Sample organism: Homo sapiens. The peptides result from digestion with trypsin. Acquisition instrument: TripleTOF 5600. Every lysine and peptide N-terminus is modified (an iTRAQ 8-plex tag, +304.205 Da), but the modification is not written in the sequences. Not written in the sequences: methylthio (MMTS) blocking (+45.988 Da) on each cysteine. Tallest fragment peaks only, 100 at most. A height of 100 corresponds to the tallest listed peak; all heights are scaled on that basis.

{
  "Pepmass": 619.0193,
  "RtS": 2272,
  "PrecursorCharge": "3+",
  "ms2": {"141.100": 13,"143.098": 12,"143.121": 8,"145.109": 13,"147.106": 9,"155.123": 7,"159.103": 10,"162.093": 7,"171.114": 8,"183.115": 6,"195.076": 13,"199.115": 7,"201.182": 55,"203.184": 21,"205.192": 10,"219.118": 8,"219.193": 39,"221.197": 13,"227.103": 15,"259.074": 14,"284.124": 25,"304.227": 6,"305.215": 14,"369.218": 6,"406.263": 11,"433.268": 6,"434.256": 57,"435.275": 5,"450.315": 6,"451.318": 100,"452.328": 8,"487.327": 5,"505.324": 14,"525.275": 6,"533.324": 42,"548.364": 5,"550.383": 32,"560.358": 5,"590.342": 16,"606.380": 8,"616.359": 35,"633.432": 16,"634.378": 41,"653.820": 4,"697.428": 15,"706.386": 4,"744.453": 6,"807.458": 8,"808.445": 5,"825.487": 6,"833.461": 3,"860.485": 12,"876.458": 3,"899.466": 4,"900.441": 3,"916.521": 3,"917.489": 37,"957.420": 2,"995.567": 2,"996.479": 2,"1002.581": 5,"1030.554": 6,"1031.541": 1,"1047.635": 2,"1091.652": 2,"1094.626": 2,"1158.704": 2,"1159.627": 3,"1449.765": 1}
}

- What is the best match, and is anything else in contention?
  EVTPEGLQM(ox)VK (confident)

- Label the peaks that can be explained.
  y1 451.318, y2 550.383, y3 697.428, y4 825.487, y6 995.567, b1 434.256, b2 533.324, b3 634.378, b6 917.489, b7 1030.554, y4-NH3 808.445, b3-H2O 616.359, b6-H2O 899.466, a1 406.263, a2 505.324, a3 606.380, a7 1002.581, internal-GL 171.114, internal-PE 227.103, internal-PEG 284.124, cleaved tag 305.215

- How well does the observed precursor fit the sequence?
  Theoretical m/z 619.0200; mass error -1.2 ppm.